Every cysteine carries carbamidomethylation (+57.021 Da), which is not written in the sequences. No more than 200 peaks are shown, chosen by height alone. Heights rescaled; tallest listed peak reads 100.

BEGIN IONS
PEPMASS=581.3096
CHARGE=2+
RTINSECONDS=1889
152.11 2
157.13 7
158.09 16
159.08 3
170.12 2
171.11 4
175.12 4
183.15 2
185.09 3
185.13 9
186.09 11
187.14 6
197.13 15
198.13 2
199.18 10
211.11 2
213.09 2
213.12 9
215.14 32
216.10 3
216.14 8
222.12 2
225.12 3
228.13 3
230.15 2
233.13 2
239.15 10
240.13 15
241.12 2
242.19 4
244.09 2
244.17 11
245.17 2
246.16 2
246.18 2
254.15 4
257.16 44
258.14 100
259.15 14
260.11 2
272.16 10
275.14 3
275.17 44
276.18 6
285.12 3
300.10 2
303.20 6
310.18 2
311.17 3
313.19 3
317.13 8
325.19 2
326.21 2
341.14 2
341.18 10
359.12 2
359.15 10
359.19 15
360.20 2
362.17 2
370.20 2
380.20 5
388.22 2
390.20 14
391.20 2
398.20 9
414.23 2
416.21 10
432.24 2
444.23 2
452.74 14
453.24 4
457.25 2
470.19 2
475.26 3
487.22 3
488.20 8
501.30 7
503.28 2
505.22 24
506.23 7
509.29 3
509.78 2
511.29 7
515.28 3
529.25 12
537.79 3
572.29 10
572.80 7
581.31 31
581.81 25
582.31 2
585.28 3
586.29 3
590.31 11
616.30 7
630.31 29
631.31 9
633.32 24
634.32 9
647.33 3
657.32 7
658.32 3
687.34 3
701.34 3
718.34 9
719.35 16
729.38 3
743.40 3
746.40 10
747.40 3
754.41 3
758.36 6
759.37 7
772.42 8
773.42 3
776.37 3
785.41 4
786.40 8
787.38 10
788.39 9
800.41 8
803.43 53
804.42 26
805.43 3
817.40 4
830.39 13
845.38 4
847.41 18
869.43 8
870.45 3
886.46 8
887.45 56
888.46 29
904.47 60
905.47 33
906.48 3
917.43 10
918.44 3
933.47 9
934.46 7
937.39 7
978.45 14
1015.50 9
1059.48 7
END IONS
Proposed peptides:
  SGLTGLKDDQK, 99%
Modifications: none | Monoisotopic mass: 1160.6037 Da | Mass error: +0.8 ppm | Matched intensity: 66% | Cleavages seen: 10 of 10 | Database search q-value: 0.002 | Observed mass: 1160.605 Da | Residues whose order the peaks leave open: none
Assignments:
  258.14 b3+
  904.47 y8+
  887.45 b9+
  803.43 y7+
  275.17 y2+
  257.16 y2-H2O+
  905.47 y8+ isotope
  215.14 int. LT
  581.31 p++
  888.46 b9+ isotope
  804.42 y7+ isotope
  581.81 p++ isotope
  505.22 y4+
  633.32 y5+
  240.13 b3-H2O+
  359.19 b4+
  197.13 int. LT-H2O
  452.74 y8++
  390.20 y3+
  259.15 b3+ isotope
  746.40 y6+
  272.16 int. GLT
  359.15 int. KDD
  416.21 b5+
  341.18 b4-H2O+
  634.32 y5+ isotope
  1015.50 b10+
  398.20 b5-H2O+
  772.42 b8+
  869.43 b9-H2O+
  886.46 y8-H2O+
  488.20 y4-NH3+
  216.14 int. LT isotope
  786.40 y7-NH3+
  506.23 y4+ isotope
  616.30 y5-NH3+
  511.29 b6-H2O+
  187.14 int. LT-CO
  276.18 y2+ isotope
  254.15 int. GLT-H2O
  785.41 y7-H2O+
  242.19 int. LK
  171.11 int. GL
  453.24 y8++ isotope
  159.08 int. TG
  906.48 y8+ 2nd isotope
  537.79 y10++
  216.10 int. DQ-CO
  487.22 y4-H2O+
  754.41 b8-H2O+
  509.29 y9++
  773.42 b8+ isotope
  747.40 y6+ isotope
  805.43 y7+ 2nd isotope
  729.38 y6-NH3+
  414.23 int. GLKD
  230.15 a3+
  359.12 int. DDQ
  444.23 b9++
  582.31 p++ 2nd isotope
  391.20 y3+ isotope
  244.09 int. DQ
  388.22 a5+
  360.20 b4+ isotope
  198.13 int. LT-H2O isotope

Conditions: The digestion used trypsin. Measurements were performed with Q Exactive as the instrument.